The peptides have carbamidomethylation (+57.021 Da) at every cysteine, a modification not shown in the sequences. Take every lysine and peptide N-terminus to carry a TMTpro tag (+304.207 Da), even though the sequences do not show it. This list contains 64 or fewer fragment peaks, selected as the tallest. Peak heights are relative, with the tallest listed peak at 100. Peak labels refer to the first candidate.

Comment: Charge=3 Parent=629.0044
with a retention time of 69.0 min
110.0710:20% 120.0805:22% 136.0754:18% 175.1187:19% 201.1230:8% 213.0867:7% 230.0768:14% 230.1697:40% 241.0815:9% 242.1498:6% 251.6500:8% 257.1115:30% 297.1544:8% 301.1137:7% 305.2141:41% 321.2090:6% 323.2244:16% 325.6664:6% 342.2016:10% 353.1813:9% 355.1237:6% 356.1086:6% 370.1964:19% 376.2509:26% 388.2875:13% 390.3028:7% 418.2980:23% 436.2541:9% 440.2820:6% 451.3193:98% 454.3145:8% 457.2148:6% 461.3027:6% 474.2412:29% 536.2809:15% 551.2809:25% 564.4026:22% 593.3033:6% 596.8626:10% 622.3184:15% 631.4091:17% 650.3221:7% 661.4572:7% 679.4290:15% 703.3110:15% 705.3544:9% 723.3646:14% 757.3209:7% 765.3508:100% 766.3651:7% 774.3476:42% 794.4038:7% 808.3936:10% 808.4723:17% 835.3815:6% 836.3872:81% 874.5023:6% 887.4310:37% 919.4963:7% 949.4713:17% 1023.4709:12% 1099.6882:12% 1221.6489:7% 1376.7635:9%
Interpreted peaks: 451.3193 -> y1, 564.4026 -> y2, 679.4290 -> y3, 808.4723 -> y4, 376.2509 -> b1, 536.2809 -> b2, 593.3033 -> b3, 650.3221 -> b4, 765.3508 -> b5, 836.3872 -> b6, 949.4713 -> b7, 919.4963 -> y5-17, 808.3936 -> a6, 230.0768 -> int(GGD), 301.1137 -> int(GGDA), 305.2141 -> tag ion
Interpretation: ACGGDAIQEDLK 99%
Modified residues: only the fixed ones; Elemental formula: C67[13C]14H135N17[15N]4O27S; Cleavages seen: 11 of 11; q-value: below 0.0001; Protein: F-actin-uncapping protein LRRC16A (Carmil1, Q6EDY6); Location: 711-722

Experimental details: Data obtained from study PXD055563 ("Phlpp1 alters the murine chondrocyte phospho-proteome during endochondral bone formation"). Material from Mus musculus was analysed. Conditions of this sample: material: chondrocytes; extract: total protein (unenriched); fraction: 05. The sample was digested using trypsin. Acquisition instrument: Orbitrap Fusion Lumos.